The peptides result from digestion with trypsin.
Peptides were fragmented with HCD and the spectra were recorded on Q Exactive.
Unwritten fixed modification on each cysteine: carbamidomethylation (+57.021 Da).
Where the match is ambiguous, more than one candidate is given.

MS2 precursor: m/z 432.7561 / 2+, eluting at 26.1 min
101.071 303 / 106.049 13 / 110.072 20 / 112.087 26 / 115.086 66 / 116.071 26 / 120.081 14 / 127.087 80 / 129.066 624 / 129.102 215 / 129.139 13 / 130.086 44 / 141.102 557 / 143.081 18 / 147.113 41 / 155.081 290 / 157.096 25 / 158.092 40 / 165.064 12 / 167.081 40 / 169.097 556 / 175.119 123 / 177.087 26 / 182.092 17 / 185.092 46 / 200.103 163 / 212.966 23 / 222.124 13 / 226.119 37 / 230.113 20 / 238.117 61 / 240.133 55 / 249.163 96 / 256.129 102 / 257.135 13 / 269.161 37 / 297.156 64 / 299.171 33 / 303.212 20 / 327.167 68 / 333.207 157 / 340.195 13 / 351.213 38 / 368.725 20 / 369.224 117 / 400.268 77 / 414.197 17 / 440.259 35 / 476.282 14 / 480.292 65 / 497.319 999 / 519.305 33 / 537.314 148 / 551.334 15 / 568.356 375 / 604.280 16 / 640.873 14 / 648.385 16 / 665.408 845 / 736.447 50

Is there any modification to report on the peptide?
No, none to report.

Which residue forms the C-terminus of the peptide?
The residue is lysine (K).

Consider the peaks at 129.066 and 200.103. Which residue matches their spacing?
Taking the difference yields 71.037, in agreement with alanine (A), residue mass 71.037.

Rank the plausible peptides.
GAAPAPPRK, 99%

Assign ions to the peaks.
y1 147.113
y2 303.212
y3 400.268
y4 497.319
y4^2+ 249.163
y5 568.356
y6 665.408
y6^2+ 333.207
y7 736.447
y7^2+ 368.725
b2 129.066
b3 200.103
b4 297.156
y1-18 129.102
y1-17 130.086
y4-17 480.292
y5-17 551.334
y6-17 648.385
b3-18 182.092
a2 101.071
a4 269.161
internal AA-28 115.086
internal AP-28 141.102
internal AA 143.081
internal AP 169.097
internal AAP 240.133
internal PPR 351.213
internal PAPPR 519.305
Imm-R-17 112.087

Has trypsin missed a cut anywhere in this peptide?
1: after R8.

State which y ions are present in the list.
y1, y2, y3, y4, y5, y6 and y7.